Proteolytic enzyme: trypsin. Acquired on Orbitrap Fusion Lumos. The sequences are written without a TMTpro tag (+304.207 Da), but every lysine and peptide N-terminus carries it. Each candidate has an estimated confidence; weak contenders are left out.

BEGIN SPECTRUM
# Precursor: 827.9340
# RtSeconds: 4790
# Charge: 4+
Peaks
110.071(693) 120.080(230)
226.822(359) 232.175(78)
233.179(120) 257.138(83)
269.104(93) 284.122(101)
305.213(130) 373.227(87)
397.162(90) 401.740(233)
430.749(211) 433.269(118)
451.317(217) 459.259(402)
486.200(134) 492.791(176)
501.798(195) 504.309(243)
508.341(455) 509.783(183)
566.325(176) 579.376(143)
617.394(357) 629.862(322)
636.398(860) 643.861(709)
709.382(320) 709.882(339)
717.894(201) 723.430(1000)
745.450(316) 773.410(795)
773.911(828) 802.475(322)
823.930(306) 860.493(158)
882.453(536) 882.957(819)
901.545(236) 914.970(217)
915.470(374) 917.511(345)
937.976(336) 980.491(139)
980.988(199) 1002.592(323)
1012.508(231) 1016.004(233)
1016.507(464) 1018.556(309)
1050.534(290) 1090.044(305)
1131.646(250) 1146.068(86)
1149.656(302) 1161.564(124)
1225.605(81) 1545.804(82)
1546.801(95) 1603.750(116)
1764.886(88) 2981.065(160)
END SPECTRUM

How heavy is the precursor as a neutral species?
The neutral mass is 3307.707 Da, from (m/z − 1.00728) × 4.

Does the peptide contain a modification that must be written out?
No, there is none to report.

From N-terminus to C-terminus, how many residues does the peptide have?
The peptide is 26 residues long.

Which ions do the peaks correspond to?
451.317,y1
508.341,y2
579.376,y3
636.398,y4
723.430,y5
860.493,y6
430.749,y6^2
917.511,y7
459.259,y7^2
1018.556,y8
509.783,y8^2
1131.646,y9
566.325,y9^2
882.453,y15^2
433.269,b1
504.309,b2
617.394,b3
745.450,b4
802.475,b5
901.545,b6
1002.592,b7
1149.656,b8
643.861,b9^2
709.382,b10^2
1545.804,b11
773.410,b11^2
914.970,b14^2
980.491,b15^2
1016.004,b16^2
937.976,y16-NH3^2
269.104,int(HM)
284.122,int(PGE)
397.162,int(HMQ)
486.200,int(PGEMA)
110.071,immonium H
120.080,immonium F
305.213,intact tag
709.882,b10^2 iso1
773.911,b11^2 iso1
882.957,y15^2 iso1
915.470,b14^2 iso1
980.988,b15^2 iso1
1016.507,b16^2 iso1
1546.801,b11 iso1

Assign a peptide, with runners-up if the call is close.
{"QALQGVTFHMQPGEMAFLTGHSGAGK": 0.99}

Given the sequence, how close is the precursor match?
The m/z should be 827.9346 in theory, so the error is -0.7 ppm.

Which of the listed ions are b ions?
b1, b2, b3, b4, b5, b6, b7, b8, b9, b10, b11, b14, b15 and b16.